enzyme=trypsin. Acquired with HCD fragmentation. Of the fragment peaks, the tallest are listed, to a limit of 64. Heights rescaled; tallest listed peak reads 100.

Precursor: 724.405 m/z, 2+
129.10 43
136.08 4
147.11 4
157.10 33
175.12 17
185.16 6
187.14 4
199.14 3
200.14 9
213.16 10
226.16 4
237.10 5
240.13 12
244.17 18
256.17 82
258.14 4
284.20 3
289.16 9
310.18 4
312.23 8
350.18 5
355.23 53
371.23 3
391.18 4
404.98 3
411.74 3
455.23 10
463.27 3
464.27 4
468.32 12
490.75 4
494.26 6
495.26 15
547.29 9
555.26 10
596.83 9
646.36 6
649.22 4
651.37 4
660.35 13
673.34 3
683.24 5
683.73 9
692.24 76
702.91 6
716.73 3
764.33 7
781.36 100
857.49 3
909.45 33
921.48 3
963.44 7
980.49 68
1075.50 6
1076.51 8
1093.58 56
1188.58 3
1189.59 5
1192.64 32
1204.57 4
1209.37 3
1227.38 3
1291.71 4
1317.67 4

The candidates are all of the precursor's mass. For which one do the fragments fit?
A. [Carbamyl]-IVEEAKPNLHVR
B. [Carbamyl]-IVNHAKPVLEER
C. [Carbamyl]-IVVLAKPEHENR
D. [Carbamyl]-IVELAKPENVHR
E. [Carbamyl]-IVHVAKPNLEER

Answer: C
Matches among the b and y ions: 7 for A, 7 for B, 19 for C, 7 for D and 7 for E.

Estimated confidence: firm
Marked peaks: y6 at 781.36; b2 at 256.17; y8 at 980.49; y9 at 1093.58; b3 at 355.23; a1 at 129.10; b1 at 157.10; y7 at 909.45; y10 at 1192.64; y1 at 175.12; b4 at 468.32; y7^2 at 455.23; y4 at 555.26; VL internal at 213.16; y10^2 at 596.83; y9^2 at 547.29; y2 at 289.16; AK internal at 200.14; VVL internal at 312.23; y6-NH3 at 764.33; y11^2 at 646.36; VL-CO internal at 185.16; y8^2 at 490.75; y6^2 at 391.18; y11 at 1291.71; KP internal at 226.16; VV internal at 199.14; VLA internal at 284.20